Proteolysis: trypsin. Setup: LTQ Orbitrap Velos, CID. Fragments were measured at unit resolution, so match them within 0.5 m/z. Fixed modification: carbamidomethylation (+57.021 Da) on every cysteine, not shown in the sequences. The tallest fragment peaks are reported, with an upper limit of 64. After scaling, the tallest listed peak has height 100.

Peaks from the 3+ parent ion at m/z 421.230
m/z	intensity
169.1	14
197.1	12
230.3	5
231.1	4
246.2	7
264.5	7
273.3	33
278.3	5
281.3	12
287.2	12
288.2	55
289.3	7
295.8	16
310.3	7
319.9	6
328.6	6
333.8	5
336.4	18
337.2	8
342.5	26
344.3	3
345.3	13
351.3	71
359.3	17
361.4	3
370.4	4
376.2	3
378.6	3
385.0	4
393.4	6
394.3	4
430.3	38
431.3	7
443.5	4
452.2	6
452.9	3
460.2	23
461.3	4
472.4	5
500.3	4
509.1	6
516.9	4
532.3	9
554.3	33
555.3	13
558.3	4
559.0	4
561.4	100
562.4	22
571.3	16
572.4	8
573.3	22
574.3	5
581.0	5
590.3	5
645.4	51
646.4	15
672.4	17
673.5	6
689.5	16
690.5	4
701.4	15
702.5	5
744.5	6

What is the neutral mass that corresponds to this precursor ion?
In daltons, 1260.668, from (m/z − 1.00728) × 3.

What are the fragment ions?
246.2 is y2; 359.3 is y3; 430.3 is y4; 561.4 is y5; 281.3 is y5²⁺; 689.5 is y6; 516.9 is y9²⁺; 581.0 is y10²⁺; 230.3 is b2; 460.2 is b4; 573.3 is b5; 287.2 is b5²⁺; 701.4 is b6; 351.3 is b6²⁺; 452.2 is b8²⁺; 672.4 is y6-NH3; 345.3 is b3 or y6²⁺; 431.3 is y4 iso1; 461.3 is b4 iso1; 562.4 is y5 iso1; 574.3 is b5 iso1; 673.5 is y6-NH3 iso1; 690.5 is y6 iso1; 702.5 is b6 iso1

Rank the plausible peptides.
TKDDLQMALVK
ID confidence: 90%
Close rivals: none close

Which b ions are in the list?
b2, b4, b5, b6 and b8.

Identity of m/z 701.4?
The ion at m/z 701.4 is b6, corresponding to the first 6 residues (TKDDLQ), charge 1+.